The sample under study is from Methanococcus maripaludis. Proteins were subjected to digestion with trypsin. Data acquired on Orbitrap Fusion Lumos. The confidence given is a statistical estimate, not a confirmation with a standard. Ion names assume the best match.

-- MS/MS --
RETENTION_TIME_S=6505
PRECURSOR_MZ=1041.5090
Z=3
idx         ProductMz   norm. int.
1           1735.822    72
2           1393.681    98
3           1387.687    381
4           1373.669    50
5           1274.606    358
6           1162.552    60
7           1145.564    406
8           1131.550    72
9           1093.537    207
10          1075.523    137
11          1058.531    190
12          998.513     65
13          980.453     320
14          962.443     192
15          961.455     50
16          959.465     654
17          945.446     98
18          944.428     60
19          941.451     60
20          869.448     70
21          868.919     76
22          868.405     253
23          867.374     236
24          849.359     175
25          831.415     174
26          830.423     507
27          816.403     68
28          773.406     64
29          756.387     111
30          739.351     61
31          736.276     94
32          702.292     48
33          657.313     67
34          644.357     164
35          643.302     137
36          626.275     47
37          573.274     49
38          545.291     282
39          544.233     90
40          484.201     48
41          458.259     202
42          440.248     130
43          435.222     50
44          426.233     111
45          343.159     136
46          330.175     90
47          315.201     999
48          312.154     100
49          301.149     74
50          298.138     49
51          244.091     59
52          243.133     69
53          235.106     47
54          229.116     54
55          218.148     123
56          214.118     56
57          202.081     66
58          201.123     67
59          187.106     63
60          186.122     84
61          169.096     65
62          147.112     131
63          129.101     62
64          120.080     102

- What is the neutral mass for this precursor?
  Neutral mass: 3121.505 Da; formula: (m/z − 1.00728) × 3.

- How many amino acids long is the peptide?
  The peptide has 29 residues.

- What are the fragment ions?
  y1 at 147.112 | y2 at 218.148 | y3 at 315.201 | y4 at 458.259 | y5 at 545.291 | y6 at 644.357 | y7 at 773.406 | y8 at 830.423 | y9 at 959.465 | y10 at 1058.531 | y11 at 1145.564 | y12 at 1274.606 | y13 at 1387.687 | b2 at 201.123 | b4 at 435.222 | b8 at 867.374 | b9 at 980.453 | b10 at 1093.537 | b13 at 1393.681 | b16 at 1735.822 | y1-H2O at 129.101 | y4-H2O at 440.248 | y9-H2O at 941.451 | b8-H2O at 849.359 | b9-H2O at 962.443 | b10-H2O at 1075.523 | b11-H2O at 1162.552 | int(PA) at 169.096 | int(NV-CO) at 186.122 | int(SV) at 187.106 | int(SN) at 202.081 | int(NV) at 214.118 | int(VE) at 229.116 | int(SF) at 235.106 | int(EI) at 243.133 | int(EN) at 244.091 | int(SNV) at 301.149 | int(E[Methyl]PA) at 312.154 | int(NVE) at 343.159 | immonium F at 120.080

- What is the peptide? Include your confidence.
  LSFSSSEEIISNVENVLESVEGEVSE[Methyl]PAK - 90%

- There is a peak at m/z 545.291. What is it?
  m/z 545.291, ion y5, the last 5 residues (SEPAK), charge 1+.

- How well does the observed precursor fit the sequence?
  The computed m/z is 1041.5136; the error is therefore -4.4 ppm.

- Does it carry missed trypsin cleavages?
  The peptide contains none.